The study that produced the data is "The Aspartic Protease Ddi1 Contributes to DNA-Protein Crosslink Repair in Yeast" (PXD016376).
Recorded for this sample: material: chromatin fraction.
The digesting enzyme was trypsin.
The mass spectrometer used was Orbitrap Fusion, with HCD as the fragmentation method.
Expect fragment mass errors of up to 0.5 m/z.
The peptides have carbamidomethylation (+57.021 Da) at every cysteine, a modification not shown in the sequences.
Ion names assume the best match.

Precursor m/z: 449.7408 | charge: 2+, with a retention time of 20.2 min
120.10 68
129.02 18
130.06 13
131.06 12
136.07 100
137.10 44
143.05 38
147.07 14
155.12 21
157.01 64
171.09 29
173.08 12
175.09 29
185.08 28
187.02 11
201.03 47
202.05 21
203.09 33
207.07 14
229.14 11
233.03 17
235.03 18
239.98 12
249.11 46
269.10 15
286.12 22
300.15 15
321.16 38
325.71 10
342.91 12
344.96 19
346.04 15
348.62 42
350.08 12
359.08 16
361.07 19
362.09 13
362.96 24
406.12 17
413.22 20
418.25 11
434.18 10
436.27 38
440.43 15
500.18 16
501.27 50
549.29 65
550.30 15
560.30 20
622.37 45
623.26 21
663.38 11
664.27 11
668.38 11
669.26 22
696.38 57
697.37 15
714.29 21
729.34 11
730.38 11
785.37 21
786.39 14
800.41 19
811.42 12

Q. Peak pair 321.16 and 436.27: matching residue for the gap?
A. The interval measures 115.11 and matches aspartate (D), residue mass 115.03.

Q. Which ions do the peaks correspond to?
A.
* 136.07 = imm(Y)
* 157.01 = a2
* 185.08 = y1 or b2
* 300.15 = b3
* 321.16 = y2
* 418.25 = y3-H2O
* 436.27 = y3
* 714.29 = y5 or b6
* 785.37 = y6

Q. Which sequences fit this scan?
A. IADYDK(+8.01)R(+10.01), confident, 99%